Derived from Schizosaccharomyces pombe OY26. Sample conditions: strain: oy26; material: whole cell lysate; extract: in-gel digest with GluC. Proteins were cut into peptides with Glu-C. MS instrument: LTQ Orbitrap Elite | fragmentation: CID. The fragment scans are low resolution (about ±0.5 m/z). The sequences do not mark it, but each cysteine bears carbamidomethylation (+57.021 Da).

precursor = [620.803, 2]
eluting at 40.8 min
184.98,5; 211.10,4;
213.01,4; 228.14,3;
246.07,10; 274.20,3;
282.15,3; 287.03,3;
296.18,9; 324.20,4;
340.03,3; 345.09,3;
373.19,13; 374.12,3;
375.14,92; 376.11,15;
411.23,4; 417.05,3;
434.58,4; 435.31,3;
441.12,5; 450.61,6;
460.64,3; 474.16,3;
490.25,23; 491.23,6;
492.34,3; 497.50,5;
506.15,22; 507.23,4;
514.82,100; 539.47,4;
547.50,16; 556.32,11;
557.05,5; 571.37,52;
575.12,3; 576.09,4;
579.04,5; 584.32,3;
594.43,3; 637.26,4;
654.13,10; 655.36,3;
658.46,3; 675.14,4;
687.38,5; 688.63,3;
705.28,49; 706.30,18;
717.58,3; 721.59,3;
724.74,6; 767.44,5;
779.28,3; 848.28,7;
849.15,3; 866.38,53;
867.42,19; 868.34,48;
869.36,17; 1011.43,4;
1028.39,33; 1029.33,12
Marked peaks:
m/z 375.14: y3
m/z 490.25: y4
m/z 705.28: y6
m/z 868.34: y7
m/z 1028.39: y8
m/z 514.82: y8 2+
m/z 571.37: y9 2+
m/z 373.19: b3
m/z 866.38: b7
m/z 547.50: b9 2+
m/z 287.03: y2-NH3
m/z 687.38: y6-H2O
m/z 1011.43: y8-NH3
m/z 848.28: b7-H2O
m/z 345.09: a3
m/z 506.15: y8-H2O 2+ or y8-NH3 2+
m/z 374.12: b3 M+1
m/z 376.11: y3 M+1
m/z 491.23: y4 M+1
m/z 706.30: y6 M+1
m/z 849.15: b7-H2O M+1
m/z 867.42: b7 M+1
m/z 869.36: y7 M+1
m/z 1029.33: y8 M+1
Putative peptide: VLCYSKDARE
Confidence: 0.99
Mods: only the fixed ones
Chemical formula: C52H85N15O18S
Calculated mass: 1239.5918 Da
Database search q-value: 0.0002
From protein: Fatty acid synthase subunit alpha (fas2, Q10289)
Residues: 79-88
Protein's organism: Schizosaccharomyces pombe
Measured neutral mass: 1239.591 Da
Order not shown by the fragments: S5-K6, A8-R9